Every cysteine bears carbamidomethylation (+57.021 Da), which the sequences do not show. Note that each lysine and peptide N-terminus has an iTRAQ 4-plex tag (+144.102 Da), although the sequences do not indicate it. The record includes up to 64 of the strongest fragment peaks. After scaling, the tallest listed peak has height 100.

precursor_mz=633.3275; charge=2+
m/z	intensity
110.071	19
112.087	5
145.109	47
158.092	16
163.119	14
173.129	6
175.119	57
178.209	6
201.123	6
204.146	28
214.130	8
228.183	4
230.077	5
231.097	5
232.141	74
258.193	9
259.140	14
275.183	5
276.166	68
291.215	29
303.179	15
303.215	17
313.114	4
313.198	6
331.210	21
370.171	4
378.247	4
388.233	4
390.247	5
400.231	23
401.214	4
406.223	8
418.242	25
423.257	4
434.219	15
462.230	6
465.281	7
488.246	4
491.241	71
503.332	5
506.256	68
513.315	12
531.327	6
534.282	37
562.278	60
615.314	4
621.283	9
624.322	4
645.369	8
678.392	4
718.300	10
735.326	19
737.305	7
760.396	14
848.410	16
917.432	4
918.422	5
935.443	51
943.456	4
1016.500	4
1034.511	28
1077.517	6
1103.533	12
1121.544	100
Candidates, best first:
1. SVSLNDTETR (confidence 99%)
Elemental formula: C48[13C]3H88N15[15N]O21 | Mass error: +1.9 ppm | Backbone bonds with an ion: 8 of 9 | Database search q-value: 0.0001 | Peptide ends: one end was not made by the enzyme | Stretches of unproven order: T7-E8
Peak identities: 232.141 (b1), 506.256 (y4), 276.166 (y2), 175.119 (y1), 935.443 (y8), 145.109 (tag ion), 1034.511 (y9), 204.146 (a1), 418.242 (b3), 400.231 (b3-H2O), 331.210 (b2), 735.326 (y6), 303.215 (a2), 848.410 (y7), 158.092 (y1-NH3), 259.140 (y2-NH3), 760.396 (b6), 513.315 (b4-H2O), 718.300 (y6-NH3), 621.283 (y5), 645.369 (b5), 173.129 (internal SL-CO), 201.123 (internal SL), 313.198 (b2-H2O), 531.327 (b4), 230.077 (internal ND), 231.097 (internal TE), 918.422 (y8-NH3), 112.087 (immonium R-NH3), 390.247 (a3), 503.332 (a4), 917.432 (y8-H2O), 1016.500 (y9-H2O), 624.322 (prec-H2O^2+), 488.246 (y4-H2O)

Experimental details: The sample was sourced from Mus musculus. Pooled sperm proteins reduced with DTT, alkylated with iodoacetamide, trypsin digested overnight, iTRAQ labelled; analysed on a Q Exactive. Sample details: material: sperm; itraq mix: Cmtm4 knockout and wild type. Digestion was done with trypsin. Mass spectrometer: Q Exactive.